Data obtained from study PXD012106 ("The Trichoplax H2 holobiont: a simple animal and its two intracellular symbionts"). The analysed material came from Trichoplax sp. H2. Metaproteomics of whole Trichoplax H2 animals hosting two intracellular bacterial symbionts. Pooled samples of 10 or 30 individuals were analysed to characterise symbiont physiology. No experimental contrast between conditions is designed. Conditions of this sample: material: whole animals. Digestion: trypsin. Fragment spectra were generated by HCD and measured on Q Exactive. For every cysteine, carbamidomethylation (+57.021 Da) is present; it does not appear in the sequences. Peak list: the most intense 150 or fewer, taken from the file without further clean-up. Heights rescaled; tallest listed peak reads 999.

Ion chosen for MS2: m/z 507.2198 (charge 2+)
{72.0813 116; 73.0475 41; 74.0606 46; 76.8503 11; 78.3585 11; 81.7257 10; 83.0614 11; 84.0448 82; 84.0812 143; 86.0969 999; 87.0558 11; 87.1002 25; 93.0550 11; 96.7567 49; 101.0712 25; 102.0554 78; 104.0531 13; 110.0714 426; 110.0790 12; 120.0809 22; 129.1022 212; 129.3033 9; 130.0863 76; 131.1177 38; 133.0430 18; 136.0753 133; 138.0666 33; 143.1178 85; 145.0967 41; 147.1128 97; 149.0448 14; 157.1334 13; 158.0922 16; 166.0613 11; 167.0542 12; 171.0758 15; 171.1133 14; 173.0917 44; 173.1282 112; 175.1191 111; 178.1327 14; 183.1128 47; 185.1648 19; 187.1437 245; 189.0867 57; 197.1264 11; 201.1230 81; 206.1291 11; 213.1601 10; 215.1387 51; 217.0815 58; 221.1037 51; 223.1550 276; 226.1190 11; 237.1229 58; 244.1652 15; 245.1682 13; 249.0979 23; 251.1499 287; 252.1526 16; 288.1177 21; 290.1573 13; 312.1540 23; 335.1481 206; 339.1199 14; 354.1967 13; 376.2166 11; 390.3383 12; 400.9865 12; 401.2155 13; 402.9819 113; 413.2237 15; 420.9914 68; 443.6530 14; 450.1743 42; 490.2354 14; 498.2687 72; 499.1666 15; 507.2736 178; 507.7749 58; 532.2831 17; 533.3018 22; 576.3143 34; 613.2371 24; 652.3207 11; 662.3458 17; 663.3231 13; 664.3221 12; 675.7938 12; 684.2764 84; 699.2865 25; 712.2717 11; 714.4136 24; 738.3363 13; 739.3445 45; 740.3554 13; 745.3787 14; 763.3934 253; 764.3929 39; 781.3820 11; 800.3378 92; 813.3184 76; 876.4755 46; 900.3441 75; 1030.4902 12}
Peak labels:
Imm-L/I	86.0969
y2	335.1481
Imm-Y	136.0753
a2	173.1282
y1	175.1191
y5	684.2764
Imm-E-H2O	84.0448
b2	201.1230
Imm-E	102.0554
y6	813.3184
y7	900.3441
b2-H2O	183.1128
y3	450.1743
Imm-L/I iso1	87.1002
y4	613.2371
b3-H2O	312.1540
internal-SEA	288.1177
Imm-C(cam)	133.0430
y1-NH3	158.0922
Candidate sequences:
1. ISEAYDCR (confidence 99%)
Modified residues: only the fixed ones
Formula: C41H64N12O16S
Precursor error: -3.3 ppm
Bond coverage: 7 of 7
Observed mass: 1012.425 Da
Order taken from the database: none